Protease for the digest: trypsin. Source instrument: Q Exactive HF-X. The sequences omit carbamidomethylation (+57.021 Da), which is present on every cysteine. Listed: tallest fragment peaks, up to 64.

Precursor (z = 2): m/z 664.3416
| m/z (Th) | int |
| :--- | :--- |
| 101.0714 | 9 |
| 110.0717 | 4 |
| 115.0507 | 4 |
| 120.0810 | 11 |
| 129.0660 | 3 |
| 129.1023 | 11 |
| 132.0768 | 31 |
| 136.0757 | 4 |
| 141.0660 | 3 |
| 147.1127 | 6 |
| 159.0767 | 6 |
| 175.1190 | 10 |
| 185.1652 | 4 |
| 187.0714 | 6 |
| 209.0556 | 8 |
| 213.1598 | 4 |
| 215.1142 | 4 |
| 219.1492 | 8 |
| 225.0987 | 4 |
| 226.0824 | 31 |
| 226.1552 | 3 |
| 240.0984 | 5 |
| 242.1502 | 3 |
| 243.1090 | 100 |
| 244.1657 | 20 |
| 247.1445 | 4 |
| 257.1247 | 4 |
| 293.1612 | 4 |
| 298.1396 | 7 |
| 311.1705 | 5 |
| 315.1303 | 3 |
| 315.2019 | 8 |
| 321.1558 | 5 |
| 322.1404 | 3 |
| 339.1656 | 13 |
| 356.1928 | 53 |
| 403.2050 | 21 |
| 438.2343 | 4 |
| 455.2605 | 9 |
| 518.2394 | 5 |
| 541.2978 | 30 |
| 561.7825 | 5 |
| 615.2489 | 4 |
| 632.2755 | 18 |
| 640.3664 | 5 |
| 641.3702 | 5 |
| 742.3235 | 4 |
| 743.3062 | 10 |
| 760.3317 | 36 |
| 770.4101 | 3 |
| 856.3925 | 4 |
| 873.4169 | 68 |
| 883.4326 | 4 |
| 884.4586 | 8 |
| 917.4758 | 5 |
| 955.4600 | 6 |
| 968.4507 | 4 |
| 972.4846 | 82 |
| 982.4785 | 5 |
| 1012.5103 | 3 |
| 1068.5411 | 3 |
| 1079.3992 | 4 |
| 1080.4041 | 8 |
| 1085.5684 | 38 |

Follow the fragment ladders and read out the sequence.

The precursor at m/z 664.3416 with charge 2+ has a neutral mass of 1326.669 Da.

y ions read from the C-terminal end; the starting point is water plus a proton (19.018):
y1 175.1190: +156.1012 = R
y3 403.2050: +228.0860 = possibly M + P, or N + N
y5 632.2755: +229.0705 = possibly D + N
y6 760.3317: +128.0562 = Q
y7 873.4169: +113.0852 = L/I
y8 972.4846: +99.0677 = V
y9 1085.5684: +113.0838 = L/I
Subtracting the last y ion from MH+: 242.11 = possibly E + L/I, or N + Q

Reading the b ions from the N-terminus, with a proton (1.007) as the start:
b2 243.1090: +242.1017 = possibly N + Q
b3 356.1928: +113.0838 = L/I
b4 455.2605: +99.0677 = V

Reading, N- to C-terminus: [gap 242.1017]LVLQ[gap 229.0705][gap 228.0860]R (unresolved stretches are given as masses). Any L could be I.

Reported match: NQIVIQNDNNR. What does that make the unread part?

- NQ: calculated 242.102, observed 242.1017
- ND: calculated 229.070, observed 229.0705
- NN: calculated 228.086, observed 228.0860
The peptide's calculated mass is 1326.664 Da.

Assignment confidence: 99%
Matched peaks:
  101.0714 Q immonium
  175.1190 y1
  185.1652 internal-IV-CO
  213.1598 internal-IV
  215.1142 a2
  225.0987 b2-H2O
  226.0824 b2-NH3
  242.1502 internal-QI
  243.1090 b2
  339.1656 b3-NH3
  356.1928 b3
  403.2050 y3
  438.2343 b4-NH3
  455.2605 b4
  615.2489 y5-NH3
  632.2755 y5
  742.3235 y6-H2O
  743.3062 y6-NH3
  760.3317 y6
  856.3925 y7-NH3
  873.4169 y7
  955.4600 y8-NH3
  972.4846 y8
  1068.5411 y9-NH3
  1085.5684 y9